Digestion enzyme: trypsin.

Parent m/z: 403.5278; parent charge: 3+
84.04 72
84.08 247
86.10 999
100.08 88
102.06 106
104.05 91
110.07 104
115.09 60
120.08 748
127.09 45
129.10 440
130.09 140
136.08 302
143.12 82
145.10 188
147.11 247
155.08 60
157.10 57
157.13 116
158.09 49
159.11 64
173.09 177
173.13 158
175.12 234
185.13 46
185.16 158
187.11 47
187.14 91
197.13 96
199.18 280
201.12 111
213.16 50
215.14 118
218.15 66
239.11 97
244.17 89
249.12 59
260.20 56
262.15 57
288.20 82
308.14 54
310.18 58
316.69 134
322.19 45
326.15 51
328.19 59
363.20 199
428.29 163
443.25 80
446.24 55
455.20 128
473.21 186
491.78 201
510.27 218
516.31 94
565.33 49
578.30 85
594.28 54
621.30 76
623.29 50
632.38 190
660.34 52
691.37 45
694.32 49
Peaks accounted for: 175.12 [y1] | 262.15 [y2] | 363.20 [y3] | 510.27 [y4] | 239.11 [b2] | 326.15 [b3] | 473.21 [b4] | 158.09 [y1-17] | 621.30 [y5-18] | 308.14 [b3-18] | 455.20 [b4-18] | 84.04 [imm(E-18)] | 102.06 [imm(E)] | 110.07 [imm(H)] | 120.08 [imm(F)]
Peptide: THSFPEFTSR (prob. 0.99)
Mods: none | Precursor mass error: -0.5 ppm | Matched intensity: 27% | Bond coverage: 7 of 9 | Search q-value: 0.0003 | Precursor neutral mass: 1207.562 Da | Order not fixed by the main ion series: T1-H2, P5-E6